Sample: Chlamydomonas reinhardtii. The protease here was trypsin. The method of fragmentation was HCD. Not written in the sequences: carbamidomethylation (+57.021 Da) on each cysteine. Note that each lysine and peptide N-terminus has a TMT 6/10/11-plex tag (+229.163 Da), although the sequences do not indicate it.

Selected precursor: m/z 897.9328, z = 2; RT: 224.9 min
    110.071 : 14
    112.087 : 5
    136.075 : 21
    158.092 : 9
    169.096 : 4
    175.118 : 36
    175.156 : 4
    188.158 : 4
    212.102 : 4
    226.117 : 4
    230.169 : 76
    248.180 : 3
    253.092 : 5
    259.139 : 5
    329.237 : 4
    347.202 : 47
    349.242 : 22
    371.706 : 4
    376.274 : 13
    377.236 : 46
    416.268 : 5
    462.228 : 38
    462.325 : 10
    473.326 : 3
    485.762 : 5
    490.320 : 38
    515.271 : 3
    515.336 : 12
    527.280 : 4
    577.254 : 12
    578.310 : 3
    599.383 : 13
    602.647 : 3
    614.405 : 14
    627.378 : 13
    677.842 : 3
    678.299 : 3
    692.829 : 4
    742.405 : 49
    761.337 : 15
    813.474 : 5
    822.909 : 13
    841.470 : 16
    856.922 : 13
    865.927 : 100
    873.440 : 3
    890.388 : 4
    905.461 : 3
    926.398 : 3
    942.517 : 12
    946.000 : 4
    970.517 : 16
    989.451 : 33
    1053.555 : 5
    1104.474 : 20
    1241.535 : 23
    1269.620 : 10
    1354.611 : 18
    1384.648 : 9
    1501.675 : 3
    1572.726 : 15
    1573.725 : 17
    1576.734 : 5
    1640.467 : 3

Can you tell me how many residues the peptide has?
A total of 13 residues.

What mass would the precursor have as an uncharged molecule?
Take the m/z, subtract 1.00728, multiply what remains by 2, and you get 1793.851 Da.

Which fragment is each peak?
{"110.071": "H immonium", "112.087": "R-NH3 immonium", "158.092": "y1-NH3", "175.118": "y1", "230.169": "intact tag", "253.092": "internal HD", "259.139": "y2-NH3", "347.202": "y3", "349.242": "a1", "377.236": "b1", "462.228": "y4", "462.325": "a2", "485.762": "b6^2+", "490.320": "b2", "577.254": "y5", "599.383": "a3", "627.378": "b3", "678.299": "y6", "742.405": "b4", "761.337": "y7-CH4SO", "813.474": "a5", "841.470": "b5", "865.927": "precursor-CH4SO^2+", "942.517": "a6", "970.517": "b6", "989.451": "y9-CH4SO", "1053.555": "b7-CH4SO", "1104.474": "y10-CH4SO", "1241.535": "y11-CH4SO", "1269.620": "b9-CH4SO", "1354.611": "y12-CH4SO", "1384.648": "b10-CH4SO", "1501.675": "b11-H2O"}

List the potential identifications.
{"FLHDVEM(ox)TDDATR": "99%"}

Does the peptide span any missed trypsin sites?
There are none.